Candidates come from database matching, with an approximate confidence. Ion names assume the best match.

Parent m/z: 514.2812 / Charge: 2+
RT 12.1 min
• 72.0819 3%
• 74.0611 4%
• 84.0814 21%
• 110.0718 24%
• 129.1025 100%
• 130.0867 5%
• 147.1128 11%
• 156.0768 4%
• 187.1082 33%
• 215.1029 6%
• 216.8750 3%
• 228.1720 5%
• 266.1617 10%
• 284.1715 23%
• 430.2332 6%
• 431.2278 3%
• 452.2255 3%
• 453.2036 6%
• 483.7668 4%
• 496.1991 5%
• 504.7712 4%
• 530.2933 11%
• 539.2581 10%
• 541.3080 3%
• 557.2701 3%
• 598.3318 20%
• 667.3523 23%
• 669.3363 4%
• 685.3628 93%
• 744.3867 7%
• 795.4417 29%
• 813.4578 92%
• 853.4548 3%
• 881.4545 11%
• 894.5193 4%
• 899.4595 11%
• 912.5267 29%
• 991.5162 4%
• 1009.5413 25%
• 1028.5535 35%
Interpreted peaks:
m/z 147.1128: y1 +K
m/z 284.1715: y2 +H
m/z 541.3080: y5 +SAV
m/z 598.3318: y6 +G
m/z 685.3628: y7 +S
m/z 813.4578: y8 +K
m/z 912.5267: y9 +V
m/z 215.1029: b2 +DV
m/z 430.2332: b4 +KS
m/z 744.3867: b8
m/z 881.4545: b9 +H
m/z 129.1025: y1-H2O
m/z 130.0867: y1-NH3
m/z 266.1617: y2-H2O
m/z 667.3523: y7-H2O
m/z 795.4417: y8-H2O
m/z 894.5193: y9-H2O
m/z 187.1082: a2
m/z 853.4548: a9
m/z 228.1720: int. VK
m/z 72.0819: imm V
m/z 84.0814: imm K-NH3
m/z 110.0718: imm H
Sequences that fit: {"DVKSGSAVHK": 0.99}
Bond coverage: 7 of 9
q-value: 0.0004
Order taken from the database: S6-V8

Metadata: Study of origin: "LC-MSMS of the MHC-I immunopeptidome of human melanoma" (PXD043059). The sample was prepared from Homo sapiens. Experimental condition: extract: MHC class I immunoprecipitated peptides. The experiment did not involve protease digestion of the sample. Spectra from orbitrap.